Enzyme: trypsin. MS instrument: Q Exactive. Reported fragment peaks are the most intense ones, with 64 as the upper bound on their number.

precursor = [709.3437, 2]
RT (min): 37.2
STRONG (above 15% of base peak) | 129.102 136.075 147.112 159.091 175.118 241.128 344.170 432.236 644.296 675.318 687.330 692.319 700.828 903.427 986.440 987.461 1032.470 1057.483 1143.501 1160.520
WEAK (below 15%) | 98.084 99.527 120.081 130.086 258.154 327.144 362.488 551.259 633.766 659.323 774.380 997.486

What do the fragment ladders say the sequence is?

With a charge of 2+, the precursor at m/z 709.3437 amounts to 1416.673 Da as a neutral molecule.

From a start of water plus a proton (19.018), the y ions read from the C-terminal end:
y1 175.118: +156.100 = R
y3 432.236: +257.118 = maybe A + W, or E + K, or E + Q; order not shown
y5 675.318: +243.082 = maybe D + Q, or E + N, or G + W; order not shown
y6 774.380: +99.062 = V
y7 903.427: +129.047 = E
y8 1032.470: +129.043 = E
y9 1160.520: +128.050 = Q
Remaining mass between the last y ion and MH+: 257.16 = maybe R + T; order not shown

b ladder from the N-terminus, baseline proton = 1.007:
b2 258.154: +257.147 = maybe E + K, or R + T; order not shown
b ion 644.296: +386.142 = a gap (residues unknown)
b ion 986.440: +342.144 = a gap (residues unknown)
b ion 1057.483: +71.043 = A
From the last b ion to the whole peptide (MH+ - H2O): 342.19 = maybe R + W; order not shown

Joining the ladders at b 1057.483 and y 175.118: 186.09 = W

Combined: {257.147}QEEV{243.082}AWR. These steps give only the mass of each gap.

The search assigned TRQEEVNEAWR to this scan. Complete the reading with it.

Gap 257.147 -> TR (257.149)
Gap 243.082 -> NE (243.086)
Total: 1416.675 Da calculated, 1416.673 Da from the precursor.

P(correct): 99%
Fragment matches:
- 175.118: y1
- 432.236: y3
- 675.318: y5
- 774.380: y6
- 903.427: y7
- 1032.470: y8
- 1160.520: y9
- 258.154: b2
- 644.296: b5
- 986.440: b8
- 1057.483: b9
- 344.170: y2-NH3
- 1143.501: y9-NH3
- 241.128: b2-NH3
- 700.828: precursor-NH3++
- 159.091: immonium W